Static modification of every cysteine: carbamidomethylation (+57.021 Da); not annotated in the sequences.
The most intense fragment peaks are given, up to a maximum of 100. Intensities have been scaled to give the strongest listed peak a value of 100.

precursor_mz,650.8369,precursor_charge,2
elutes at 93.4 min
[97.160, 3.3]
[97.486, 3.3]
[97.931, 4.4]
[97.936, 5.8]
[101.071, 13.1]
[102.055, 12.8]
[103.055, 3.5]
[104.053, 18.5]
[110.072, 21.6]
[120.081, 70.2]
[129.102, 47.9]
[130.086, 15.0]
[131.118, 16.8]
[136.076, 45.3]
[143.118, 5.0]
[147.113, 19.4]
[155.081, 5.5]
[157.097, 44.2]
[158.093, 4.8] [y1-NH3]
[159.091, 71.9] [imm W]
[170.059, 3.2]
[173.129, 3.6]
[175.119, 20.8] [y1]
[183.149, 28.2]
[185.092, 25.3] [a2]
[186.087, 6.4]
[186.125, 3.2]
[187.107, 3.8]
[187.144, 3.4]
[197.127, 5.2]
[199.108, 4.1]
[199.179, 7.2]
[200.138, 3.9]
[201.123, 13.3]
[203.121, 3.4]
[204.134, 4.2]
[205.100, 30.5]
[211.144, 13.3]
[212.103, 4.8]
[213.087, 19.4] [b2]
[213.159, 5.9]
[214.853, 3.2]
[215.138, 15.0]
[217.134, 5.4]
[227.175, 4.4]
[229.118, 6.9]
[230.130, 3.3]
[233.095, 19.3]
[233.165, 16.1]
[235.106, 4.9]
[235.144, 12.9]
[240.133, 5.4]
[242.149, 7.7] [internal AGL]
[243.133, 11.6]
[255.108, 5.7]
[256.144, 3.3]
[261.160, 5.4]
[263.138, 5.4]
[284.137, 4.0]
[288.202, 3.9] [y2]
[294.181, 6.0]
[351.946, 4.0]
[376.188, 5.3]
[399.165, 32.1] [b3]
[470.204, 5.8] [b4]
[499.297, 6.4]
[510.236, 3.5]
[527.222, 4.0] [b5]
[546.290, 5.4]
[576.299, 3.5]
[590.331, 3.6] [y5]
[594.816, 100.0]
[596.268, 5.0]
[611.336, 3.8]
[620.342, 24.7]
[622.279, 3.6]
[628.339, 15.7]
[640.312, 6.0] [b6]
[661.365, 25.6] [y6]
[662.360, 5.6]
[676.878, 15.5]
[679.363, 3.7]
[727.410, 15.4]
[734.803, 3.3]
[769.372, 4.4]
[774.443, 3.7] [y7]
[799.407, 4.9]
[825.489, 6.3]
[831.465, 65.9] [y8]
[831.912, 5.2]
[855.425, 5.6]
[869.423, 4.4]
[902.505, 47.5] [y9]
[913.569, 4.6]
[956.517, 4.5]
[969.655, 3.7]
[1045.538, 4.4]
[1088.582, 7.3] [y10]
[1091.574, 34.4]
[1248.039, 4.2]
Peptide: DPWAGLANTSIR (prob. 99%)
Formula: C57H89N17O18; Error: +1.6 ppm; Cleavages seen: 8 of 11; Species: Nematostella vectensis; Residues whose order the peaks leave open: D1-P2, N8-S10

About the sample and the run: The material is from Nematostella vectensis. Proteins were proteolysed with trypsin. Which instrument and fragmentation? Q Exactive and HCD.